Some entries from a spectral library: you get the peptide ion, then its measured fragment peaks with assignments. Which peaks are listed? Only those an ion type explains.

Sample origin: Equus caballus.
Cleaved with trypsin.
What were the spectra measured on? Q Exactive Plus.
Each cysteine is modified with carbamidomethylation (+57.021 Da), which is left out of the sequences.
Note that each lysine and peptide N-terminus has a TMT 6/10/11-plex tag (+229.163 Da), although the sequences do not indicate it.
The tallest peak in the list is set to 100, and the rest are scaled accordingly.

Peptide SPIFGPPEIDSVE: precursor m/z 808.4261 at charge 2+
(1351.695 8%) = b11-H2O;(1054.575 32%) = b8;(828.477 4%) = b6;(731.427 100%) = b5;(674.406 44%) = b4;(646.412 16%) = a4;(552.265 17%) = internal PPEID;(527.338 50%) = b3
(499.344 20%) = a3;(455.209 6%) = internal PEID;(437.239 4%) = internal PPEI;(414.249 4%) = b2;(381.177 11%) = internal GPPE;(340.186 4%) = internal PEI;(324.154 28%) = internal PPE;(317.201 26%) = b1
(316.150 4%) = y3-H2O;(289.207 8%) = a1;(252.133 5%) = internal GPP;(247.128 8%) = y2;(230.170 55%) = cleaved tag;(227.102 13%) = internal PE;(203.066 5%) = internal DS;(199.107 4%) = internal PE-CO
(195.112 8%) = internal PP;(187.107 5%) = internal SV;(159.112 12%) = internal SV-CO;(155.082 10%) = internal GP;(148.060 15%) = y1;(120.081 24%) = imm F;(102.055 5%) = imm E
Estimated confidence: 99%